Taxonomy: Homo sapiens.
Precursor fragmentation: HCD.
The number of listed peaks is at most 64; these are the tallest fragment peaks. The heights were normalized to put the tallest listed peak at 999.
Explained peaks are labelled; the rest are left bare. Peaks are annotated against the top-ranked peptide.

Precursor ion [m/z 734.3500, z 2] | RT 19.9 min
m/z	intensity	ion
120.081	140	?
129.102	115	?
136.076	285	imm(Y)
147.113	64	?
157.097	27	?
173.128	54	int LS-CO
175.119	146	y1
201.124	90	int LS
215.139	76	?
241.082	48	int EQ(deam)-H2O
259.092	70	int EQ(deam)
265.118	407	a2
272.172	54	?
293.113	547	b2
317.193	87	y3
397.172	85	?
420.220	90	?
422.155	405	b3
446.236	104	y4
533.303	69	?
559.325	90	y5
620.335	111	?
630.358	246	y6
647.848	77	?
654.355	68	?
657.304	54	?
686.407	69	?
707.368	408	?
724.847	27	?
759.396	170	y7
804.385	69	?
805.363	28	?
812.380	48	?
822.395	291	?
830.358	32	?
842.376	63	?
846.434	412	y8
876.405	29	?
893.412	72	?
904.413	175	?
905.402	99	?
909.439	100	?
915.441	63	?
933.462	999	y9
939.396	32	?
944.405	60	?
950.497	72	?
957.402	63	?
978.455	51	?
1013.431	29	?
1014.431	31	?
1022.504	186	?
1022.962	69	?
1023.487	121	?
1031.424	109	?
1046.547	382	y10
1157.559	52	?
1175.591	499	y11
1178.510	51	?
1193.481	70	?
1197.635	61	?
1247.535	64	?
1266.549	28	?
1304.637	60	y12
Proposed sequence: YEQ(deam)LSSEALEAAR [confident, 99%]
Modified residues: deamidation on Q3
Monoisotopic mass: 1466.6889 Da
Error: -2.4 ppm
Explained intensity: 58%
Precursor neutral mass: 1466.685 Da